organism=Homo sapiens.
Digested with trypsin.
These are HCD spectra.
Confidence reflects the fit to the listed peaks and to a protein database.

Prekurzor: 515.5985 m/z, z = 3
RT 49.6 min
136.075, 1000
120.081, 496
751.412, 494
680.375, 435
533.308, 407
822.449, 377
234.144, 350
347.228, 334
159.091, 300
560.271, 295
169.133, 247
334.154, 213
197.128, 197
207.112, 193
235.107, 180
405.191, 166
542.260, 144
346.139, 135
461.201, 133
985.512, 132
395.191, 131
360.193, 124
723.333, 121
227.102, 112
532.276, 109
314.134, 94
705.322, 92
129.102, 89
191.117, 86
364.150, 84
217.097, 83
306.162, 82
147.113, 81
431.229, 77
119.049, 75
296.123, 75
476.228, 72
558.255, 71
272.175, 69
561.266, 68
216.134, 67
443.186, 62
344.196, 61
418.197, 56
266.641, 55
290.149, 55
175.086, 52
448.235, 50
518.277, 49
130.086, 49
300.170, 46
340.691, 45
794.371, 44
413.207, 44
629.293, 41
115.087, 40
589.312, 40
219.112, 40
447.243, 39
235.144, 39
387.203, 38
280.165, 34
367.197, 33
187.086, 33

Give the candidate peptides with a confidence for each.
FSEPVYAAFWLSK - 99%

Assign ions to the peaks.
147.113 y1, 234.144 y2, 347.228 y3, 533.308 y4, 680.375 y5, 340.691 y5++, 751.412 y6, 822.449 y7, 985.512 y8, 235.107 b2, 364.150 b3, 461.201 b4, 560.271 b5, 723.333 b6, 794.371 b7, 129.102 y1-H2O, 130.086 y1-NH3, 216.134 y2-H2O, 217.097 b2-H2O, 346.139 b3-H2O, 542.260 b5-H2O, 705.322 b6-H2O, 207.112 a2, 532.276 a5, 169.133 internal-PV-CO, 191.117 internal-AF-CO, 197.128 internal-PV, 219.112 internal-AF, 227.102 internal-EP, 272.175 internal-WL-CO, 290.149 internal-AAF, 296.123 internal-SEP-H2O, 300.170 internal-WL, 306.162 internal-FW-CO, 314.134 internal-SEP, 334.154 internal-FW, 360.193 internal-PVY, 387.203 internal-WLS, 405.191 internal-AFW, 431.229 internal-PVYA, 476.228 internal-AAFW, 518.277 internal-AFWL, 120.081 immonium F, 136.075 immonium Y, 159.091 immonium W

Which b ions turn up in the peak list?
b2, b3, b4, b5, b6 and b7.

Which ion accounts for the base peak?
m/z 136.075, ion immonium Y, the immonium ion of tyrosine.

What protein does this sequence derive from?
Tripartite motif-containing protein 16-like protein (TRIM16L, Q309B1), residues 310 to 322 (not unique: other genes encoding it, 1).